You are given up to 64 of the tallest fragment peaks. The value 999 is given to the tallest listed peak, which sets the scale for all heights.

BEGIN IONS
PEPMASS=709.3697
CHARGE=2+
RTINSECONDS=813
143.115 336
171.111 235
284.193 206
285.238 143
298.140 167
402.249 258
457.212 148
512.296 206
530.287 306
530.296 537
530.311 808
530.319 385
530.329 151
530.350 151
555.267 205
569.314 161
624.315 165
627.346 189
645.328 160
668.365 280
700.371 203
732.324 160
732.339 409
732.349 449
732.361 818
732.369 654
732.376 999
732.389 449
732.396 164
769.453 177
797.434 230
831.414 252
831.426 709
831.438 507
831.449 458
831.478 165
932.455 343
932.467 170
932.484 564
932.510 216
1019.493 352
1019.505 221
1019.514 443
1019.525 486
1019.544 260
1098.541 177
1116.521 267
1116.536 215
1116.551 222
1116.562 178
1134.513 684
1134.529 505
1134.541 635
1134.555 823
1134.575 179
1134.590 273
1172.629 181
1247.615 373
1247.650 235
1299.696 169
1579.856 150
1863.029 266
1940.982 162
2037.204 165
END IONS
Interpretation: GIIDSTVSDQRQV (prob. 99%)
Formula: C58H100N18O23; Mass error: +2.8 ppm; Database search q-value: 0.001; From protein: Plasma membrane calcium-transporting ATPase 1 (ATP2B1, P20020); Residues: 779-791; Residues whose order the peaks leave open: G1-I2, Q12-V13
Interpreted peaks: a2 = 143.115; b2 = 171.111; b3 = 284.193; y3 = 402.249; y4-H2O = 512.296; y4 = 530.311; b6-H2O = 569.314; y11 2+ = 624.315; y5 = 645.328; b7-H2O = 668.365; precursor-H2O 2+ = 700.371; y6 = 732.361; y7 = 831.426; y8 = 932.484; y9 = 1019.514; y10-H2O = 1116.521; y10 = 1134.541; b11 = 1172.629; y11 = 1247.615

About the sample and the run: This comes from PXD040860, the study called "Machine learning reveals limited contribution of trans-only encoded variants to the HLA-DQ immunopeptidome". The analysed material came from Homo sapiens. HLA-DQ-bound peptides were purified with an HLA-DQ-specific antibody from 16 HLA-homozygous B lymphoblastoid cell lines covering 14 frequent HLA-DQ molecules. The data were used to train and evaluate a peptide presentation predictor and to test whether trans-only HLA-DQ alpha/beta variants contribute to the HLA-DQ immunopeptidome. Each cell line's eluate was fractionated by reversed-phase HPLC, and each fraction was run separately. Measurement was carried out with no protease digestion. Instrument | TripleTOF 5600.